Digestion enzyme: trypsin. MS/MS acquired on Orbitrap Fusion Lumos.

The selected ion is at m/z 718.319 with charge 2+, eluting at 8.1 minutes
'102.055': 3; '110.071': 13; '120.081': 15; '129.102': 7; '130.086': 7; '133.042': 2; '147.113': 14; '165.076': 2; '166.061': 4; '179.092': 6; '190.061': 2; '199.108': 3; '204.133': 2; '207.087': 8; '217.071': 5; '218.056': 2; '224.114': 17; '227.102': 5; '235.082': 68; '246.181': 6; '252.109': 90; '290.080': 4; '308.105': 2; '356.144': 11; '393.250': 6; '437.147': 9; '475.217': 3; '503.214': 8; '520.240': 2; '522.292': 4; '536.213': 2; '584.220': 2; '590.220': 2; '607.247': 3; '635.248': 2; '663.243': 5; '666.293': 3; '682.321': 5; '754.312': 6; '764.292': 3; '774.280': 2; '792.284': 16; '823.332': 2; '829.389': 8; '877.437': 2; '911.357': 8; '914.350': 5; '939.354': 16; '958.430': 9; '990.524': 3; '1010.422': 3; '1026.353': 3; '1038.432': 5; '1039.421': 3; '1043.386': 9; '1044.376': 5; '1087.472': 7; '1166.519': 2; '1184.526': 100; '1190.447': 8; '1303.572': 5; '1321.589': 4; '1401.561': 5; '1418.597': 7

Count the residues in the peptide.
Residue count: 11.

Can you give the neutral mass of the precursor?
1434.623 Da, i.e. (m/z − 1.00728) × 2.

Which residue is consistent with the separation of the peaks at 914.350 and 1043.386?
For a gap of 129.036, the match is glutamate (E), with residue mass 129.043.

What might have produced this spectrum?
1) NHPEEFC(+57.02)EFVK, probability 0.99

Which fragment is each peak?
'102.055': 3 [imm. E]; '110.071': 13 [imm. H]; '120.081': 15 [imm. F]; '129.102': 7 [y1-18]; '130.086': 7 [y1-17]; '133.042': 2 [imm. C(cam)]; '147.113': 14 [y1]; '165.076': 2 [?]; '166.061': 4 [?]; '179.092': 6 [?]; '190.061': 2 [?]; '199.108': 3 [int. PE-28]; '204.133': 2 [?]; '207.087': 8 [?]; '217.071': 5 [?]; '218.056': 2 [?]; '224.114': 17 [a2]; '227.102': 5 [int. PE]; '235.082': 68 [b2-17]; '246.181': 6 [y2]; '252.109': 90 [b2]; '290.080': 4 [int. C(+57.02)E]; '308.105': 2 [int. FC(+57.02)]; '356.144': 11 [int. PEE]; '393.250': 6 [y3]; '437.147': 9 [int. EFC(+57.02)]; '475.217': 3 [?]; '503.214': 8 [int. PEEF]; '520.240': 2 [?]; '522.292': 4 [y4]; '536.213': 2 [int. C(+57.02)EFV]; '584.220': 2 [int. FC(+57.02)EF]; '590.220': 2 [b5-17]; '607.247': 3 [b5]; '635.248': 2 [?]; '663.243': 5 [int. PEEFC(+57.02)]; '666.293': 3 [?]; '682.321': 5 [y5]; '754.312': 6 [b6]; '764.292': 3 [?]; '774.280': 2 [?]; '792.284': 16 [int. PEEFC(+57.02)E]; '823.332': 2 [?]; '829.389': 8 [y6]; '877.437': 2 [?]; '911.357': 8 [?]; '914.350': 5 [b7]; '939.354': 16 [?]; '958.430': 9 [y7]; '990.524': 3 [?]; '1010.422': 3 [?]; '1026.353': 3 [b8-17]; '1038.432': 5 [?]; '1039.421': 3 [?]; '1043.386': 9 [b8]; '1044.376': 5 [?]; '1087.472': 7 [y8]; '1166.519': 2 [y9-18]; '1184.526': 100 [y9]; '1190.447': 8 [b9]; '1303.572': 5 [y10-18]; '1321.589': 4 [y10]; '1401.561': 5 [?]; '1418.597': 7 [?]

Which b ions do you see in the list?
b2, b5, b6, b7, b8 and b9.

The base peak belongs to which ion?
m/z: 1184.526 | Ion: y9 | Description: the last 9 residues (PEEFCEFVK), charge 1+

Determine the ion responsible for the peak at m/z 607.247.
The m/z 607.247 peak is b5, meaning the first 5 residues (NHPEE), charge 1+.